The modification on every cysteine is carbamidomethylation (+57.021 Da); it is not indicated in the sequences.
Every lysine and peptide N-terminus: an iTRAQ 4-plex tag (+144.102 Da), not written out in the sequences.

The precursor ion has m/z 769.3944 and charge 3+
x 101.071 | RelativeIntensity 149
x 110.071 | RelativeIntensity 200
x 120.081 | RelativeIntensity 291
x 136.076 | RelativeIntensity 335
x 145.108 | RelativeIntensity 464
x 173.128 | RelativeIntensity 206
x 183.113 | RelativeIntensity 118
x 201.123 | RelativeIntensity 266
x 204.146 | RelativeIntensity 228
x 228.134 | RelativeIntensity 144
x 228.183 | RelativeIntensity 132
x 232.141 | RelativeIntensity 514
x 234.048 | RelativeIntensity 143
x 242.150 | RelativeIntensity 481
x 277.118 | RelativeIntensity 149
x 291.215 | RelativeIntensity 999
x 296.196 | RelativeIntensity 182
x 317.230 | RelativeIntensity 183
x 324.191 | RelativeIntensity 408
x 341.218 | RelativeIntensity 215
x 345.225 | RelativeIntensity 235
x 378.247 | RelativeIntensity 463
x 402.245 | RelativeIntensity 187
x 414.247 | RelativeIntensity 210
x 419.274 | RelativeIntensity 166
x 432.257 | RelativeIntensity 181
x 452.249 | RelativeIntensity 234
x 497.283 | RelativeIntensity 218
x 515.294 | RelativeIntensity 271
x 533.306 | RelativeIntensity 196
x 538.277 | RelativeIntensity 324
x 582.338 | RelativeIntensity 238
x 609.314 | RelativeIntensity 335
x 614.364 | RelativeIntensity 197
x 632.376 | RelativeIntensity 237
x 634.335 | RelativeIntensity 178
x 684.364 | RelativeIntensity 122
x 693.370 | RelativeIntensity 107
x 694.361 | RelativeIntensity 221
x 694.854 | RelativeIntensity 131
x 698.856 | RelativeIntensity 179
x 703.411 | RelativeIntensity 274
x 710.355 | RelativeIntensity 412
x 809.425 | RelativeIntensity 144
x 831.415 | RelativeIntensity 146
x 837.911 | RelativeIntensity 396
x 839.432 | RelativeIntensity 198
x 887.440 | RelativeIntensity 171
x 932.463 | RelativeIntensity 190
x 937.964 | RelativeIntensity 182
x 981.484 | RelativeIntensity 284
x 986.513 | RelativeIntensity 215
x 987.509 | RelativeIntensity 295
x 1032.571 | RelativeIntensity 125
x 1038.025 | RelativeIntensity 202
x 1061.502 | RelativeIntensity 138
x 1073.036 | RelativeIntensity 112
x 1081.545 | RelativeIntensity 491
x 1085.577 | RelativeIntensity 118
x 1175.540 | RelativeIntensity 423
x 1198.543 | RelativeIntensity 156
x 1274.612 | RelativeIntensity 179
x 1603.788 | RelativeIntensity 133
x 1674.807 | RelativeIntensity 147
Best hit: SLSTVASELVNETVTACSK, carrying a sodium ion in place of a proton (+21.982 Da) at an undetermined site, probability 90%
Fragment matches: y1 (291.215), y2 (378.247), y3 (538.277), y4 (609.314), y5 (710.355), y6 (809.425), y8 (1061.502), y9 (1175.540), y10 (1274.612), y13 (1603.788), y14 (1674.807), y14^2 (837.911), y15^2 (887.440), y16^2 (937.964), y17^2 (981.484), y18^2 (1038.025), b1 (232.141), b2 (345.225), b3 (432.257), b4 (533.306), b5 (632.376), b6 (703.411), b9 (1032.571), b3-H2O (414.247), b4-H2O (515.294), b5-H2O (614.364), a1 (204.146), a2 (317.230), int LS-CO (173.128), int LS-H2O (183.113), int LS (201.123), whole tag (145.108)

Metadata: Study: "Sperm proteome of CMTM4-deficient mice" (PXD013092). Derived from Mus musculus. Digestion of the proteins employed trypsin. MS used: Q Exactive.